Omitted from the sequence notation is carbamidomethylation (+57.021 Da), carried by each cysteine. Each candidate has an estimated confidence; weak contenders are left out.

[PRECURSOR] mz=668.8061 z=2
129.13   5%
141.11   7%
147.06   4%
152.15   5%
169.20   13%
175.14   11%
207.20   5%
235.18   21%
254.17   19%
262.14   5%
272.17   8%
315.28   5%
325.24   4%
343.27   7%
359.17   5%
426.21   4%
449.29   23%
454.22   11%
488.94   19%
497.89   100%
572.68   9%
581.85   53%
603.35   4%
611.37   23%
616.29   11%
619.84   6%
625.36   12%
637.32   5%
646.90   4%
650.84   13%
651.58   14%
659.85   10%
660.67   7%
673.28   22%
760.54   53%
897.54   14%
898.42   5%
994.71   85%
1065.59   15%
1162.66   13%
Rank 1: SSPAPHSGPCPSR
Assignment confidence: high
Modifications: only the fixed ones
Mass error: -1.0 ppm
Matched intensity: 76%
Cleavages seen: 9 of 12
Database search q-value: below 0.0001
From protein: Proline-rich protein 5 (PRR5, P85299)
Location: 309-321
Organism: Homo sapiens
Order taken from the database: S2-P3, P9-C10, S12-R13
Explained peaks:
129.13   5% none
141.11   7% none
147.06   4% a_2
152.15   5% none
169.20   13% none
175.14   11% b_2 or y_1
207.20   5% none
235.18   21% none
254.17   19% b_3-H2O
262.14   5% y_2
272.17   8% b_3
315.28   5% a_4
325.24   4% b_4-H2O
343.27   7% b_4
359.17   5% y_3
426.21   4% none
449.29   23% y_8^2+
454.22   11% none
488.94   19% y_9-H2O^2+
497.89   100% y_9^2+
572.68   9% none
581.85   53% y_11^2+ or b_12^2+
603.35   4% none
611.37   23% none
616.29   11% y_5
619.84   6% none
625.36   12% y_12^2+
637.32   5% none
646.90   4% none
650.84   13% none
651.58   14% none
659.85   10% p-H2O^2+
660.67   7% none
673.28   22% y_6
760.54   53% y_7
897.54   14% y_8
898.42   5% y_8 13C
994.71   85% y_9
1065.59   15% y_10
1162.66   13% y_11 or b_12

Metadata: The study's record names Homo sapiens and Human coronavirus OC43. The proteins had been digested by trypsin. The measurements used Orbitrap Fusion Lumos as the mass spectrometer and HCD for fragmentation. Low-resolution MS/MS; allow 0.5 m/z on fragment masses.